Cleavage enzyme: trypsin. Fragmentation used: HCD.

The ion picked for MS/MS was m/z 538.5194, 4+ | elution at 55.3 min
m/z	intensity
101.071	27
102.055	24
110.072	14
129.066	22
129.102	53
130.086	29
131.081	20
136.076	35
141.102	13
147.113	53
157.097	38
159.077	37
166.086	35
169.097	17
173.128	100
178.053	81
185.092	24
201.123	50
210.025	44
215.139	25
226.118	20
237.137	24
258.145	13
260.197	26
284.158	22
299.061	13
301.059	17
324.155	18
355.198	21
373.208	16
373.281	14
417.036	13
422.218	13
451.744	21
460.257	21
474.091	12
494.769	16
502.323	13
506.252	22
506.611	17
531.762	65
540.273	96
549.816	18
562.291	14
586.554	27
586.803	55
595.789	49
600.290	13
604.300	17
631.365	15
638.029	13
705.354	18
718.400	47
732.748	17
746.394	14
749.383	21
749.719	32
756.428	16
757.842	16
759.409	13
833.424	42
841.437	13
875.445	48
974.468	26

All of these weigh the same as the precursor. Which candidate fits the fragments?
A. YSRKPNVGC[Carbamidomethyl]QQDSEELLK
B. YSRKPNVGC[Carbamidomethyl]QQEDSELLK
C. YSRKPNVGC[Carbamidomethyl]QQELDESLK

Answer: A, YSRKPNVGC[Carbamidomethyl]QQDSEELLK.

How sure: high
What each peak is: 101.071 is Q immonium, 102.055 is E immonium, 129.102 is y1-H2O, 130.086 is y1-NH3, 136.076 is Y immonium, 147.113 is y1, 260.197 is y2, 373.281 is y3, 451.744 is b8++, 502.323 is y4, 531.762 is b9++, 595.789 is b10++, 631.365 is y5, 718.400 is y6, 746.394 is b6, 833.424 is y7